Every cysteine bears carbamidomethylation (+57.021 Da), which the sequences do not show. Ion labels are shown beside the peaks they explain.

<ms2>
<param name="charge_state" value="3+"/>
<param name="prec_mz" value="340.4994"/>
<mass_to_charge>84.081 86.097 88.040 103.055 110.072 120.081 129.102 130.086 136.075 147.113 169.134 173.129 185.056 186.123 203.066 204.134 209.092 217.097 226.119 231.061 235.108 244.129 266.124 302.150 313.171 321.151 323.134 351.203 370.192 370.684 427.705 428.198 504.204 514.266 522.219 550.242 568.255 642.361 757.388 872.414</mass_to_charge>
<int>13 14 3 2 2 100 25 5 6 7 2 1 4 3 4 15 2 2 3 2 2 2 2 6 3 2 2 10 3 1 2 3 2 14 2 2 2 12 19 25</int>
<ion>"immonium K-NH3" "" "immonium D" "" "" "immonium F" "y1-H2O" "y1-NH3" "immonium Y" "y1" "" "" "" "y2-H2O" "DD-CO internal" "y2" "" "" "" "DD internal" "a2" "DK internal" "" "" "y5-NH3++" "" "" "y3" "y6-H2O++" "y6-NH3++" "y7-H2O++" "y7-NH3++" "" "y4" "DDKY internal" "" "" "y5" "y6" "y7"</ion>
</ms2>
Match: FDDKYFGK (near certain, 99%)
Modified residues: none
Error: +0.4 ppm
Backbone bonds with an ion: 7 of 7
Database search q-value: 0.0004

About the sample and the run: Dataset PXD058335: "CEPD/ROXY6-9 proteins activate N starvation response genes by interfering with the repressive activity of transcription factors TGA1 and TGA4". Organism: Arabidopsis thaliana. Experimental condition: strain: Col-0; material: root; treatment: biotin 150 µM, 1 h; extract: streptavidin pull-down of biotinylated proteins. Protein cleavage by trypsin. Data were collected on Q Exactive HF. Processing: isotope clusters collapsed and converted to charge 1; other peaks left as measured.